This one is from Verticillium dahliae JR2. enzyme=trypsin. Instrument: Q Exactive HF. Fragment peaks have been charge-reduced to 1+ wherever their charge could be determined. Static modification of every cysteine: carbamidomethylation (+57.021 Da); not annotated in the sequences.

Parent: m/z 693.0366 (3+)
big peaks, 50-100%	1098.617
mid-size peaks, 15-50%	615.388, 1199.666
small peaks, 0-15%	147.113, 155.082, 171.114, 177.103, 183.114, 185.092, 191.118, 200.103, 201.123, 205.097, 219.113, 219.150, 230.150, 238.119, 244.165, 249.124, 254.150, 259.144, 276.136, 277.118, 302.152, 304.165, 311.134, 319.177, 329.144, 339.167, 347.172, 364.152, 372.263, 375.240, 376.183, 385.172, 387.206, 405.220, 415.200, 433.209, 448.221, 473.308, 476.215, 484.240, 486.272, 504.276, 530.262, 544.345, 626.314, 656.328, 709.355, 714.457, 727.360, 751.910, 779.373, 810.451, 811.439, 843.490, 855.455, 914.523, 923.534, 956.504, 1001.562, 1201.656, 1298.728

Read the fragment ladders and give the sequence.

The precursor at m/z 693.0366 with charge 3+ has a neutral mass of 2076.088 Da.

Start at 19.018 (water plus a proton) and follow the y series from the C-terminus:
y1 147.113: +128.095 = K
y2 244.165: +97.052 = P
y3 372.263: +128.098 = K
y4 473.308: +101.045 = T
y5 544.345: +71.037 = A
y6 615.388: +71.043 = A
y7 714.457: +99.069 = V
y8 843.490: +129.033 = E
y9 914.523: +71.033 = A
y10 1001.562: +87.039 = S
y11 1098.617: +97.055 = P
y12 1199.666: +101.049 = T
y13 1298.728: +99.062 = V
Difference between MH+ and the last y ion: 778.37 = a stretch that the mass alone does not identify

b series | from N-terminus | start H+ (1.007):
b 200.103: +199.096 = a gap that could be A + Q
b 347.172: +147.069 = F
b 476.215: +129.043 = E
b 779.373: +303.158 = a gap that could be F + R

Sequence with mass gaps: <199.096>FE<303.158>VTPSAEVAATKPK.

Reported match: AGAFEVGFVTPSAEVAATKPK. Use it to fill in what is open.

The gap of 199.096 is AGA, calculated 199.096.
The gap of 303.158 is VGF, calculated 303.158.
Total: 2076.089 Da calculated, 2076.088 Da from the precursor.

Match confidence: 99%
Assignments: 147.11 = y1, 244.17 = y2, 372.26 = y3, 473.31 = y4, 544.35 = y5, 615.39 = y6, 714.46 = y7, 843.49 = y8, 914.52 = y9, 1001.56 = y10, 1098.62 = y11, 1199.67 = y12, 1298.73 = y13, 751.91 = y15++, 200.10 = b3, 347.17 = b4, 476.22 = b5, 779.37 = b8, 319.18 = a4, 448.22 = a5, 171.11 = internal-VA, 177.10 = internal-GF-CO, 183.11 = internal-VT-H2O, 185.09 = internal-PS, 191.12 = internal-AF-CO, 201.12 = internal-VT, 205.10 = internal-GF, 219.11 = internal-AF, 230.15 = internal-TK, 249.12 = internal-FE-CO, 276.14 = internal-GAF, 277.12 = internal-FE, 304.17 = internal-VGF, 385.17 = internal-PSAE, 433.21 = internal-FEVG, 484.24 = internal-PSAEV